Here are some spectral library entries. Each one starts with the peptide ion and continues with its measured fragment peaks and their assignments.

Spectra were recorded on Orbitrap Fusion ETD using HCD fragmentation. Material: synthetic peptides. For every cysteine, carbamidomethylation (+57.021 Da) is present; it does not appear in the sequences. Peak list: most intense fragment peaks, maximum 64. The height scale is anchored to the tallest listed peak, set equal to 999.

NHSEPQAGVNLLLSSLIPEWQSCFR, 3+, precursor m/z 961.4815
120.081 74 Imm-F
136.075 88
147.403 44
147.417 87
147.436 29
178.220 86
211.143 23 internal-IP
227.101 29 internal-EP
227.174 27 internal-LL
270.144 34
310.213 21
359.175 63
460.714 30 b9^2+
468.182 33 b4
472.264 28
511.237 22
517.736 126 b10^2+
536.272 30
546.259 21
555.243 120 y8^2+
560.280 22
569.240 27 y4
574.277 551 b11^2+
630.820 307 b12^2+
635.338 33
651.350 70
651.854 74
687.362 176 b13^2+
712.478 28
730.886 23 b14^2+
756.381 69
764.334 22 b7
765.376 25 b15-18^2+
782.380 34
821.358 36 b8
821.923 20 b16-18^2+
883.390 81 y6
920.410 50 b9
929.479 22
991.514 35 b19-18^2+
1008.401 32
1034.461 83 b10
1035.497 30
1056.500 23
1091.514 21
1092.507 36
1093.532 31
1109.483 999 y8
1113.614 21
1114.103 69
1119.548 24 a11
1120.568 31 a11 isotope
1147.558 116 b11
1184.561 27
1222.567 188 y9
1237.684 30
1238.703 26
1255.580 31
1260.637 29 b12
1261.643 56
1301.692 81
1335.652 29 y10
1422.690 23 y11
1509.706 31 y12
Match probability: 99%

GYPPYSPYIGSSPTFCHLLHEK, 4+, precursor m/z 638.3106
110.071 93 Imm-H
120.081 252 Imm-F
129.101 101 y1-18
136.076 574 Imm-Y
147.113 111 y1
171.112 96 internal-IG
183.148 79
193.097 709 a2
211.143 67
221.092 123 b2
233.128 92 internal-YP-28
233.165 262
257.636 170
258.143 141 y2-18
261.123 137 internal-YP
261.159 202
276.155 132 y2
348.156 74 internal-PYS
358.174 81 internal-YPP
413.215 179 y3
427.199 107
445.208 326 internal-PPYS
450.890 85
526.301 129 y4
542.265 130 y8^2+
592.797 90 y9^2+
629.326 74
630.325 108
632.322 107 y10-18^2+
641.323 819 y10^2+
665.289 157 b6
675.836 74 y11-18^2+
676.335 86 y11-17^2+
677.333 157
684.840 277 y11^2+
705.323 812 internal-PPYSPY
728.356 172 y12^2+
739.355 80
747.862 186 y13-18^2+
748.360 215 y13-17^2+
756.866 999 y13^2+
762.351 85 b7
768.883 105
769.380 248
771.381 69
776.437 86 y6
777.378 254 y20^3+
777.715 479 y20^3+ isotope
790.405 67
804.409 73 y14-18^2+
804.903 81 y14-17^2+
813.410 239 y14^2+
813.909 309 y14^2+ isotope
818.408 135
870.423 224
925.412 162 b8
936.470 124 y7
943.471 82 y16^2+
944.453 74
987.470 79
1017.487 401
1083.532 103 y8
1281.621 103 y10
1282.654 101
Match probability: 99%

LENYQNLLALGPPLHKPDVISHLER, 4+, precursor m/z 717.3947
110.070 61 Imm-H
120.080 75
136.075 77 Imm-Y
175.118 76 y1
178.215 52
185.127 63 internal-LA
215.139 289 a2
228.132 49 internal-NL
243.133 244 b2
250.119 124 internal-NY-28
266.160 81 internal-HK
278.112 49 internal-NY
356.193 55 internal-QNL
357.176 120 b3
406.171 84 internal-NYQ
438.216 67
492.245 56 a4
494.757 61
502.275 75
520.231 65 b4
533.284 70 y9^2+
546.641 307 y14^3+
565.648 241 y15^3+
573.353 80 internal-PPLHK
597.337 75 y10^2+
603.346 115 y16^3+
615.349 47
627.018 111 y17^3+
630.371 73
633.297 47
641.338 121 y5
664.717 74 y18^3+
665.866 76 y11^2+
693.363 59
693.869 99
744.330 51 b6-18
745.311 124 b6-17
754.419 64 y6
762.338 148 b6
770.932 225 y13^2+
777.109 51
814.489 60
819.458 999 y14^2+
839.461 50 y15-17^2+
847.970 997 y15^2+
853.497 92 y7
858.399 156 b7-17
859.413 58 b7-17 isotope
875.429 186 b7
904.510 506 y16^2+
940.030 920 y17^2+
971.476 50 b8-17
988.515 48 b8
996.574 375 y18^2+
1006.060 73
1042.507 81 b9-17
1053.123 69 y19^2+
1053.617 98 y19^2+ isotope
1059.557 70 b9
1065.565 471 y9
1067.557 50
1110.138 151 y20^2+
1193.659 97 y10
1330.729 67 y11
Match probability: 99%